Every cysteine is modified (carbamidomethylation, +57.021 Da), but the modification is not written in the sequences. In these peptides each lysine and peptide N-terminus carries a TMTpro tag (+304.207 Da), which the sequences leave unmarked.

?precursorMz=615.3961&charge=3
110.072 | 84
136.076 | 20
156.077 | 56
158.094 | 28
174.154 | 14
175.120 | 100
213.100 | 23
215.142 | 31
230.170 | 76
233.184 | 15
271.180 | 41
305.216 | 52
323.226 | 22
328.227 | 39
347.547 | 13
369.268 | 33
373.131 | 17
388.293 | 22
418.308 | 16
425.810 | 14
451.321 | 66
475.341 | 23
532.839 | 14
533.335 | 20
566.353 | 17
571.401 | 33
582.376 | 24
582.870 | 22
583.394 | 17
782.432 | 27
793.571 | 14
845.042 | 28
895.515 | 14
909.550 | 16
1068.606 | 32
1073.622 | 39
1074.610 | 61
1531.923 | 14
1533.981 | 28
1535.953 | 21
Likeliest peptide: KIVLSEDK
P(correct): 99%
PTMs: only the fixed ones | Cleavages seen: 6 of 7 | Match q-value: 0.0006 | From protein: Beta-mannosidase (Manba, Q8K2I4) | Protein positions: 491-498 | Organism: Mus musculus | Measured neutral mass: 1843.166 Da | Stretches of unproven order: S5-E6
Fragment ions: y1 451.32 | y2 566.35 | y4 782.43 | y5 895.52 | b1++ 369.27 | b2++ 425.81 | b3++ 475.34 | cleaved tag 305.22

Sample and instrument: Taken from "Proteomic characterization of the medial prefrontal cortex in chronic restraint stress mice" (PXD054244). The sample under study is from Mus musculus. The peptides come from proteins digested with trypsin. Spectrometer: Orbitrap Fusion Lumos.